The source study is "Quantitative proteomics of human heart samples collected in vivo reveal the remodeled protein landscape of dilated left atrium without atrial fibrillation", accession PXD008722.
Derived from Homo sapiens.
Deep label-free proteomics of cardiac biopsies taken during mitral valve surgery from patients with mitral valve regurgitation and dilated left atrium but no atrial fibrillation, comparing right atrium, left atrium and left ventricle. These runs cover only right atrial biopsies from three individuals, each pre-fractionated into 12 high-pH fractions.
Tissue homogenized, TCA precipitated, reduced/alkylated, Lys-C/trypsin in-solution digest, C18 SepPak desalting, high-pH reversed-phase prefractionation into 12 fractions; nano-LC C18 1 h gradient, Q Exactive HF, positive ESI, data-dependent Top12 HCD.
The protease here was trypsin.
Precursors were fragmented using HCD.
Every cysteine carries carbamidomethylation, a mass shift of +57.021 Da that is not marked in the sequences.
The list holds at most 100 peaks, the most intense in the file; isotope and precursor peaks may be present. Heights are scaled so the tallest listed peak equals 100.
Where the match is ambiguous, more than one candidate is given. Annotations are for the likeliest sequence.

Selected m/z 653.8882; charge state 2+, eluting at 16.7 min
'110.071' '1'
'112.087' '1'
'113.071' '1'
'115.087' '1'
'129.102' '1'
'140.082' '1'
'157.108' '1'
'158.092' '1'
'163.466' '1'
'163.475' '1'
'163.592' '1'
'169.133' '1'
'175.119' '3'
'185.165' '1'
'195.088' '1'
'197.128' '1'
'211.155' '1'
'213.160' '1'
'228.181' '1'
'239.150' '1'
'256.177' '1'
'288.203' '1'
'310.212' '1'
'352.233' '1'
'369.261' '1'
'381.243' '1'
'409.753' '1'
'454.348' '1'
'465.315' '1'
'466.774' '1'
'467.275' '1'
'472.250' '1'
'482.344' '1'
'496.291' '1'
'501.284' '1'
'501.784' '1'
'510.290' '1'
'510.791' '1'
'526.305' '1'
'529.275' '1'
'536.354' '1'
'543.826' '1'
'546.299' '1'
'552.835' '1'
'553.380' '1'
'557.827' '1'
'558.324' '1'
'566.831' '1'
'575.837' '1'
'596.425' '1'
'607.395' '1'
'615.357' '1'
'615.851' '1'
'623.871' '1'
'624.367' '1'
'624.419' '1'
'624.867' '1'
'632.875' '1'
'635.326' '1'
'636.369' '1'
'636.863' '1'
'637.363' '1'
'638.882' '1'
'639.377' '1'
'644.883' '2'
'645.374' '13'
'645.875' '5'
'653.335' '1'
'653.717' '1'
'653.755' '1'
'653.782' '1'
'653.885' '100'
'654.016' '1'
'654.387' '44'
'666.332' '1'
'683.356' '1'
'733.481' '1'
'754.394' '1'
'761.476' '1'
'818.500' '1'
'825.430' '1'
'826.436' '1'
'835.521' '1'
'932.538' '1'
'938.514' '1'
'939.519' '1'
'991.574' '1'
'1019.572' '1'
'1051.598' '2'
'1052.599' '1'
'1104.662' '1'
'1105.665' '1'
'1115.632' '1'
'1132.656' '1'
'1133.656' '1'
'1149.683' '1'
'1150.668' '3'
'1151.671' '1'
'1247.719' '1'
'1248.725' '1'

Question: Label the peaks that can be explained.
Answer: 175.119 y1 +R, 288.203 y2 +L, 546.299 y5 +GNS, 683.356 y6 +H, 754.394 y7 +A, 825.430 y8 +A, 938.514 y9 +I, 1051.598 y10 +L, 526.305 y10++, 1150.668 y11 +V, 575.837 y11++, 256.177 b2 +RV, 369.261 b3 +L, 482.344 b4 +I, 553.380 b5 +A, 624.419 b6 +A, 761.476 b7 +H, 381.243 b7++, 818.500 b8 +G, 409.753 b8++, 932.538 b9 +N, 466.774 b9++, 1019.572 b10 +S, 510.290 b10++, 1132.656 b11 +L, 566.831 b11++, 157.108 y1-H2O, 158.092 y1-NH3, 472.250 y4-NH3, 529.275 y5-NH3, 666.332 y6-NH3, 239.150 b2-NH3, 352.233 b3-NH3, 465.315 b4-NH3, 536.354 b5-NH3, 607.395 b6-NH3, 501.284 b10-H2O++, 1115.632 b11-NH3, 557.827 b11-H2O++, 228.181 a2, 454.348 a4, 596.425 a6, 733.481 a7, 991.574 a10, 1104.662 a11, 644.883 parent-H2O++, 645.374 parent-NH3++, 653.885 parent++, 185.165 int. VL-CO, 195.088 int. HG, 213.160 int. VL, 110.071 H immonium, 112.087 R-NH3 immonium, 467.275 b9++ isotope, 501.784 b10-H2O++ isotope, 510.791 b10++ isotope, 558.324 b11-H2O++ isotope, 645.875 parent-NH3++ isotope, 654.387 parent++ isotope, 826.436 y8 isotope, 939.519 y9 isotope, 1052.599 y10 isotope, 1105.665 a11 isotope, 1133.656 b11 isotope, 1151.671 y11 isotope

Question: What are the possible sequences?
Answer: RVLIAAHGNSLR
Confidence in the match: 99%

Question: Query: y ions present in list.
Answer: y1, y2, y5, y6, y7, y8, y9, y10 and y11.